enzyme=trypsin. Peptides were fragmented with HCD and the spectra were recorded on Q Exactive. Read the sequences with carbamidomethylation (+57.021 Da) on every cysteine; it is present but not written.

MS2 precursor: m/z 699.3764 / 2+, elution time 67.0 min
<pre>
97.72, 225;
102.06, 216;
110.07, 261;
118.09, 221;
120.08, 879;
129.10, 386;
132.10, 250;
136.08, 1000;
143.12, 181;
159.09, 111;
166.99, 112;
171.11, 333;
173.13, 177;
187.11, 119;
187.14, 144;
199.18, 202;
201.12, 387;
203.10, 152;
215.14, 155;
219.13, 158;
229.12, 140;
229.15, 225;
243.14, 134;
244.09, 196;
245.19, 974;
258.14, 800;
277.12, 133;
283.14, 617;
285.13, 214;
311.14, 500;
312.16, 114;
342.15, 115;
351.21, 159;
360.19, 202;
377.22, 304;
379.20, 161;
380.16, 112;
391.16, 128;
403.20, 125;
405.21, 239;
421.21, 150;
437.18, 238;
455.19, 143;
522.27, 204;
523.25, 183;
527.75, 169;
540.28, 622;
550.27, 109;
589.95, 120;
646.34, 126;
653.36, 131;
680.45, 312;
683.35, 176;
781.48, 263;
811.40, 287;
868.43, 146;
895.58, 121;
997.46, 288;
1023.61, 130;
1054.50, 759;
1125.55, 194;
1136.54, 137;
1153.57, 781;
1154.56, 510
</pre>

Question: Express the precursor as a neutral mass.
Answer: The calculation (m/z − 1.00728) × 2 returns 1396.738 Da.

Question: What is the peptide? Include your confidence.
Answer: FHGILDQGEGVLI
ID confidence: 99%
Close rivals: none found

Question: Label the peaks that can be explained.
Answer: {"102.06": "imm E", "110.07": "imm H", "120.08": "imm F", "132.10": "y(1)", "244.09": "internal GEG", "245.19": "y(2)", "285.13": "b(2)", "342.15": "b(3)", "527.75": "b(10)++", "683.35": "b(6)", "811.40": "b(7)", "868.43": "b(8)", "997.46": "b(9)", "1054.50": "b(10)", "1136.54": "b(11)-NH3", "1153.57": "b(11)"}

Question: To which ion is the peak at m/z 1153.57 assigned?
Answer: The identity of the m/z 1153.57 peak is b(11): the first 11 residues (FHGILDQGEGV), charge 1+.

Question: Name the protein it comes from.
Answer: 26S proteasome non-ATPase regulatory subunit 11 (PSMD11, O00231), residues 374 to 386.